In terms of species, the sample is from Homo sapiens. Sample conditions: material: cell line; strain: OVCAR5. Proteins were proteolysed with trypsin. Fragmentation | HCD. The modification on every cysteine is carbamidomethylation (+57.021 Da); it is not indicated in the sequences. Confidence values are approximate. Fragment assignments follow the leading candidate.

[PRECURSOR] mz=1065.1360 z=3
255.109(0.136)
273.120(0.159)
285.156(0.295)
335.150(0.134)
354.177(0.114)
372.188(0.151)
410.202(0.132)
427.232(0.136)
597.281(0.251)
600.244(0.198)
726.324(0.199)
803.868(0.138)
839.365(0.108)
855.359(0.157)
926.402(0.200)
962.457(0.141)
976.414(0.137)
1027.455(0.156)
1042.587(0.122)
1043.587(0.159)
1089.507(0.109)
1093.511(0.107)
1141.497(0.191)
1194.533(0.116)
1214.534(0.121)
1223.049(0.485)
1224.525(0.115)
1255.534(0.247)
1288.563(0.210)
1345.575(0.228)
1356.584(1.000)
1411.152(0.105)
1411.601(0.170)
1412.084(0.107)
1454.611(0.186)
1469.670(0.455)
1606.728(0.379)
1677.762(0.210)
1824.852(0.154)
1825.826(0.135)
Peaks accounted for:
- 335.150: y2 +CR
- 597.281: y4 +YV
- 726.324: y5 +E
- 855.359: y6 +E
- 926.402: y7 +A
- 1027.455: y8 +T
- 1141.497: y9 +N
- 1255.534: y10 +N
- 1356.584: y11 +T
- 1469.670: y12 +I
- 1606.728: y13 +H
- 803.868: y13++
- 1677.762: y14 +A
- 1824.852: y15 +F
- 962.457: y16++ +V
- 1093.511: y18++ +FD
- 1194.533: y20++ +SD
- 1223.049: y21++ +G
- 1288.563: y22++ +M
- 1345.575: y23++ +N
- 1454.611: y25++ +SM
- 285.156: b3 +VGQ
- 372.188: b4 +S
- 1214.534: y21-NH3++
- 354.177: b4-H2O
- 600.244: b6-NH3
- 255.109: int GQS-H2O
- 273.120: int GQS
ID: VGQSMNMGSDFDVFAHITNNTAEEYVCR isolated at M+1
P(correct): 0.90
Modified residues: only the fixed ones
Chemical formula: C134H202N38O47S3
Theoretical neutral mass: 3191.3747 Da
Share of listed intensity explained: 81%
Cleavages seen: 21 of 27
Protein: Protein-glutamine gamma-glutamyltransferase 2 (TGM2, P21980)
Protein's organism: Homo sapiens
Precursor neutral mass: 3192.386 Da (M+1 peak)
Residues the ladder does not order: V1-Q3, S9-D10, F11-D12, Y25-V26, C27-R28